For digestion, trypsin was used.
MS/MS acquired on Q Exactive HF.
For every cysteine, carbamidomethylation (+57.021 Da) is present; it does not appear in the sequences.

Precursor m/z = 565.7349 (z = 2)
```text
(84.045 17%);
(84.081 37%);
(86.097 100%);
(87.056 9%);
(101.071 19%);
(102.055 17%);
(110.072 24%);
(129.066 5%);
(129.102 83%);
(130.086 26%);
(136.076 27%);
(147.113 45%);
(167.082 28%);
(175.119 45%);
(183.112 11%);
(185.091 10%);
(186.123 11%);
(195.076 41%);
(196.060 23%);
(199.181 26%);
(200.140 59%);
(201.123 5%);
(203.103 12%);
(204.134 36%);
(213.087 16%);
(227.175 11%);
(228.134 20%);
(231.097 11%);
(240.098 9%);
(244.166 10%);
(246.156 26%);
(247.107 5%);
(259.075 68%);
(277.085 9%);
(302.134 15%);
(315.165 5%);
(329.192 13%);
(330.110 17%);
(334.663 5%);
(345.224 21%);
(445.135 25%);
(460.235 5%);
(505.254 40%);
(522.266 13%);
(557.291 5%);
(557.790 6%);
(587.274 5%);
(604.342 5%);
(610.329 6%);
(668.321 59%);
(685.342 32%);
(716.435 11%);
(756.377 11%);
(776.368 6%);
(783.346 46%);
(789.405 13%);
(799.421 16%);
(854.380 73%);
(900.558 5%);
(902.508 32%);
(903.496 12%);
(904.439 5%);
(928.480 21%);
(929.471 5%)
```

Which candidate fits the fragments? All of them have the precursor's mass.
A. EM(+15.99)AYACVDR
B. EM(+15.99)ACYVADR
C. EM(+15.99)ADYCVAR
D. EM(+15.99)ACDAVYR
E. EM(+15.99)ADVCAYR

Result: C, EM(+15.99)ADYCVAR.

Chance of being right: 99%
Fragment annotation:
mz,ion
84.045,immonium E-H2O
102.055,a1
136.076,immonium Y
175.119,y1
213.087,b2-CH4SO
246.156,y2
259.075,b2-H2O
277.085,b2
330.110,b3-H2O
334.663,y5++
345.224,y3
445.135,b4-H2O
505.254,y4
668.321,y5
783.346,y6
854.380,y7
Apparently also in the isolation window: SGGGDAPQMPGR (2+, m/z 565.26): y3 329.192, y4 460.235, y6 685.342, y7 756.377